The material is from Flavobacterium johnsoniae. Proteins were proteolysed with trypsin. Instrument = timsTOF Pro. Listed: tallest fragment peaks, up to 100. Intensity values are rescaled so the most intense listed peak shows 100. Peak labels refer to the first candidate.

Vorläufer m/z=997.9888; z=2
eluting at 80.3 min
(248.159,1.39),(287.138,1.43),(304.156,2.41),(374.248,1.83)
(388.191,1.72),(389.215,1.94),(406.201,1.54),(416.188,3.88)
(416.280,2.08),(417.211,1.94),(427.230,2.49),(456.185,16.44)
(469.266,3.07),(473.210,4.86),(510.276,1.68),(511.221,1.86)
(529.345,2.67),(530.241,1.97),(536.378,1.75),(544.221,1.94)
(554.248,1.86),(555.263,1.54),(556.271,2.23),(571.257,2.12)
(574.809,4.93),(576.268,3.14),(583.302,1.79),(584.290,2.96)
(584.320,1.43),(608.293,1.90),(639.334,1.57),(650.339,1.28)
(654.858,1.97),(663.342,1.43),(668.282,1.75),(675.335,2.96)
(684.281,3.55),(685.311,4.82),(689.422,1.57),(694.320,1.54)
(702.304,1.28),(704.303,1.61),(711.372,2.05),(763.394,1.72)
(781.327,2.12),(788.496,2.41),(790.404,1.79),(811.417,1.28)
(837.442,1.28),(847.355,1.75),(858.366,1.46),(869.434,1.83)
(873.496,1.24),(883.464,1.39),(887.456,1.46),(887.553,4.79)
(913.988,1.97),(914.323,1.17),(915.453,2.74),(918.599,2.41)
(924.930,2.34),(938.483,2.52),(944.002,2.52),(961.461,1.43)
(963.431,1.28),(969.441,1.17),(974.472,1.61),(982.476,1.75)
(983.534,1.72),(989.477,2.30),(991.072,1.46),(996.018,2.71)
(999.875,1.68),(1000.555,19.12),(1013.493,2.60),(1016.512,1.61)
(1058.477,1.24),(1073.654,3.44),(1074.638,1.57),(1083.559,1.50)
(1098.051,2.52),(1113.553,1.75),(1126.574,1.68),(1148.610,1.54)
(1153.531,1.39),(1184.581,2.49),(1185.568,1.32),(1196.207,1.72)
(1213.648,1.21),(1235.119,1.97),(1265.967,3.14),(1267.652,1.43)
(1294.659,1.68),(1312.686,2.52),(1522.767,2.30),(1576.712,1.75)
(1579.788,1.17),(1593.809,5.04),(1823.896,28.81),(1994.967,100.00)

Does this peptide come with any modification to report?
No, none to report.

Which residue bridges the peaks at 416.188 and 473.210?
The match is glycine (G): gap 57.022, residue mass 57.021.

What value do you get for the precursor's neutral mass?
Result 1993.963 Da; calc: (m/z − 1.00728) × 2.

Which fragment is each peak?
y2 (248.159), b4 (416.188), int. LMAT (417.211), b5-NH3 (456.185), b5 (473.210), int. PMPAL (510.276), int. PFGPM (530.241), y5 (639.334), b7-NH3 (684.281), b8-NH3 (781.327), y15++ (790.404), y7 (811.417), b10 (982.476), precursor-NH3++ (989.477), y9 (1013.493), y10 (1126.574), b12 (1184.581), y12 (1294.659), y14 (1522.767), y15 (1579.788), y17 (1823.896), precursor (1994.967)

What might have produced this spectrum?
GNPFGPMPALMATAEYVTK - almost certain

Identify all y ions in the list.
y2, y5, y7, y9, y10, y12, y14, y15 and y17.

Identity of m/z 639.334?
What appears at m/z 639.334 is y5, namely the last 5 residues (EYVTK), charge 1+.